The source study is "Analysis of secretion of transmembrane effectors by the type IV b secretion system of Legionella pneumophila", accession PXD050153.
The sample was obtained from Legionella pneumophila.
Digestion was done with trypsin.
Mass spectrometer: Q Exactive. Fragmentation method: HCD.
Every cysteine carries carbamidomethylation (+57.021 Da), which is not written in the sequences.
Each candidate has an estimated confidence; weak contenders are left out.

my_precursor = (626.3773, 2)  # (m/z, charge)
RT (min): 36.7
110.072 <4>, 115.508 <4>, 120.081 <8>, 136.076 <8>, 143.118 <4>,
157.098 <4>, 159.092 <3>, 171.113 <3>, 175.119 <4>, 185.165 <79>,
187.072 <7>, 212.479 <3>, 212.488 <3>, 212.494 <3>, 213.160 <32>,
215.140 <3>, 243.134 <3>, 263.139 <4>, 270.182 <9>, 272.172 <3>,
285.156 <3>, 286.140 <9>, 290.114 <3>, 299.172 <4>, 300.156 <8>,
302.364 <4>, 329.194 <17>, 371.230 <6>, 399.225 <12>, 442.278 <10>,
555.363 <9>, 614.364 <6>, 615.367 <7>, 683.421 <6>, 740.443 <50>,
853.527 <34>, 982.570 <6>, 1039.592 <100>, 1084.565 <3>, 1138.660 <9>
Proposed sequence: IVGQ[+0.9840]LGQILGPR
Probability correct: 0.99
Other contenders: none
PTMs: deamidation on Q4
Chemical formula: C56H98N16O16
Explained intensity: 87%
Backbone bonds with an ion: 11 of 11
Order taken from the database: none
Identified fragments:
110.072 <4> unassigned, 115.508 <4> unassigned, 120.081 <8> unassigned, 136.076 <8> unassigned, 143.118 <4> int. LG-CO,
157.098 <4> int. VG, 159.092 <3> unassigned, 171.113 <3> int. LG, 175.119 <4> y1, 185.165 <79> a2,
187.072 <7> int. GQ[+0.9840], 212.479 <3> unassigned, 212.488 <3> unassigned, 212.494 <3> unassigned, 213.160 <32> b2,
215.140 <3> int. Q[+0.9840]L-CO, 243.134 <3> int. Q[+0.9840]L, 263.139 <4> unassigned, 270.182 <9> b3, 272.172 <3> y2,
285.156 <3> unassigned, 286.140 <9> int. VGQ[+0.9840], 290.114 <3> unassigned, 299.172 <4> int. LGQ, 300.156 <8> int. GQ[+0.9840]L,
302.364 <4> unassigned, 329.194 <17> y3, 371.230 <6> a4, 399.225 <12> b4, 442.278 <10> y4,
555.363 <9> y5, 614.364 <6> unassigned, 615.367 <7> unassigned, 683.421 <6> y6, 740.443 <50> y7,
853.527 <34> y8, 982.570 <6> y9, 1039.592 <100> y10, 1084.565 <3> unassigned, 1138.660 <9> y11